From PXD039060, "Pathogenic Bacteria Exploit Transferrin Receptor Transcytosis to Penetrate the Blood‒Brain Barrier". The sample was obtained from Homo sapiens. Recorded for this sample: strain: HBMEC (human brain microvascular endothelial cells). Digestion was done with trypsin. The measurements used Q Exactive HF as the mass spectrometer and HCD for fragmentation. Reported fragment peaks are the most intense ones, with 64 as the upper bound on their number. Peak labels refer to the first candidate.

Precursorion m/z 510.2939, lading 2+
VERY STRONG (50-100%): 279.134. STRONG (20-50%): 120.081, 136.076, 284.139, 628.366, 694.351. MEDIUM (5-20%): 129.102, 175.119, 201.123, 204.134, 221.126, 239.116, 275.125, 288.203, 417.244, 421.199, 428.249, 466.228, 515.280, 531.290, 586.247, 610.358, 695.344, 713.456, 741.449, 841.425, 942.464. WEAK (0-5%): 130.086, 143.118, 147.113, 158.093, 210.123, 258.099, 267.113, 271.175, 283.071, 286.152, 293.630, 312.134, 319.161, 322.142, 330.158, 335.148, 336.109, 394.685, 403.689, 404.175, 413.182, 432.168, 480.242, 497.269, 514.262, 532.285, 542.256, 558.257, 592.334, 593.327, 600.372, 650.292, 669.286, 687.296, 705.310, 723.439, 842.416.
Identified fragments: y2 at 279.134, y5 at 592.334, b4 at 428.249, b5 at 515.280, b6 at 628.366, b7 at 741.449, b5-H2O at 497.269, b6-H2O at 610.358, b7-H2O at 723.439, a6 at 600.372, a7 at 713.456, Y immonium at 136.076
Top candidate: KGELSIIPY (prob. 95%)
Modified residues: none
Calculated monoisotopic mass: 1018.5699 Da
Protein's organism: Homo sapiens
Order taken from the database: K1-L4, P8-Y9